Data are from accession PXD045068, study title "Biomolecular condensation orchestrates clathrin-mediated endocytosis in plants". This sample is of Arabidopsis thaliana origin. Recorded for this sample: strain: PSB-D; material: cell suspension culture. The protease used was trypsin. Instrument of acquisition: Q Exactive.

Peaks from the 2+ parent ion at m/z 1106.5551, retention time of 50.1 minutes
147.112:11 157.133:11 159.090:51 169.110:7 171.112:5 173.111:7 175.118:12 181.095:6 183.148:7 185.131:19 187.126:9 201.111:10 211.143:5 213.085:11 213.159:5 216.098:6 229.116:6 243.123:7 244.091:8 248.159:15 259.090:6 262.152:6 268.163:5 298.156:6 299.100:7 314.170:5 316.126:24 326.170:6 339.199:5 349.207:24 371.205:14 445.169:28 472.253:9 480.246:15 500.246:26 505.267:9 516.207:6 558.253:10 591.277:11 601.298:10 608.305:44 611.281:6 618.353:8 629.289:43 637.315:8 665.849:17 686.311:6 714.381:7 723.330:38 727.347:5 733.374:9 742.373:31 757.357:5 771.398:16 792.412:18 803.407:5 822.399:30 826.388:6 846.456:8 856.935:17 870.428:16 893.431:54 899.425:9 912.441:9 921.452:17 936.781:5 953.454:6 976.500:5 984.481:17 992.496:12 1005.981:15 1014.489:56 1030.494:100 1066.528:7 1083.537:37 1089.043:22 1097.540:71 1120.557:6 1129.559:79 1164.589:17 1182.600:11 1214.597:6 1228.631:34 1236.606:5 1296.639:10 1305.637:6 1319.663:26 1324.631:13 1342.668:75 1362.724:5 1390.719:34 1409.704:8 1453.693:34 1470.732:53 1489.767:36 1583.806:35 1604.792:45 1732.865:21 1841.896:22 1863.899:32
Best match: AIWEELQNVVHAVDQMTTK
How sure: confident, 99%
Other possibilities: nothing close
Mods: none | Intensity explained: 81% | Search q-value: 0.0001 | Source protein: Protein BOLA4, chloroplastic/mitochondrial (BOLA4, Q9LF68) | Organism: Arabidopsis thaliana | Observed mass: 2211.096 Da | Order not shown by the fragments: A1-I2
Annotated peaks:
y9	1030.494
y10	1129.559
y12	1342.668
precursor-H2O(2+)	1097.540
y17(2+)	1014.489
y8	893.431
y13	1470.732
imm. W	159.090
b14	1604.792
y5	608.305
b5	629.289
y6	723.330
b9	1083.537
b13	1489.767
y14	1583.806
b12	1390.719
y13-NH3	1453.693
y11	1228.631
b16	1863.899
b6	742.373
y7	822.399
int WEE	445.169
b4	500.246
b11	1319.663
int WE	316.126
y3	349.207
y16	1841.896
b15	1732.865
b2	185.131
y14(2+)	792.412
b10-H2O	1164.589
y15(2+)	856.935
y16(2+)	921.452
b8	984.481
b7	870.428
y2	248.159
y17-NH3(2+)	1005.981
y4	480.246
b3	371.205
y5-NH3	591.277
y1	147.112
b10	1182.600
a2	157.133
a5	601.298
int IWEE	558.253
y16-H2O(2+)	912.441
a4	472.253
int DQ	244.091
a6	714.381
b9-NH3	1066.528
b5-H2O	611.281
int EE	259.090
int DQ-CO	216.098
y13-NH3(2+)	727.347
int AV	171.112